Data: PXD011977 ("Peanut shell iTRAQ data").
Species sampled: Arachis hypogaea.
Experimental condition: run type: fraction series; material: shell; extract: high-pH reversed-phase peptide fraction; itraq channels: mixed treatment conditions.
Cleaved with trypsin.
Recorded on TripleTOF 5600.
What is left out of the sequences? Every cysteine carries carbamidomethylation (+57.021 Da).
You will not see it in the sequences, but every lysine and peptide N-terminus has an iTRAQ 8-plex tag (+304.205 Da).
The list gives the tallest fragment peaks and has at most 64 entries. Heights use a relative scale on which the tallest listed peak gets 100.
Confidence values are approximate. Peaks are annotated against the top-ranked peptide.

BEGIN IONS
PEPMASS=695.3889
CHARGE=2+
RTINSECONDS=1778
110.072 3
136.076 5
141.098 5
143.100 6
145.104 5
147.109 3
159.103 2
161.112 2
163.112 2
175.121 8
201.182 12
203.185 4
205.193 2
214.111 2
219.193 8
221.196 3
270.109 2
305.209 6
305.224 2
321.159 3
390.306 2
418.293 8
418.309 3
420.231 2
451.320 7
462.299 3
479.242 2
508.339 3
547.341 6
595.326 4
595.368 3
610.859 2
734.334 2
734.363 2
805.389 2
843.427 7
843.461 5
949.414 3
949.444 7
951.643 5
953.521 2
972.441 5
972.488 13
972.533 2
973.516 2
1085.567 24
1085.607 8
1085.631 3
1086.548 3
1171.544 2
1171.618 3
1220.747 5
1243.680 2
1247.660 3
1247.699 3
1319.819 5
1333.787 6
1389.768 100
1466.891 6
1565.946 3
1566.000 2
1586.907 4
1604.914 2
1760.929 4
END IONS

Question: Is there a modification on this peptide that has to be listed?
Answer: No modifications to list.

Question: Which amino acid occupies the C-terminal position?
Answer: Arginine (R).

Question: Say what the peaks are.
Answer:
136.076 Imm-Y
175.121 y1
321.159 y2-NH3
390.306 a1
418.293 b1
420.231 y3-NH3
547.341 b2
595.326 y5
843.427 y7
953.521 b6
972.488 y8
1389.768 prec

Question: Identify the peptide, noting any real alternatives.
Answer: LETFSAVYR, 99%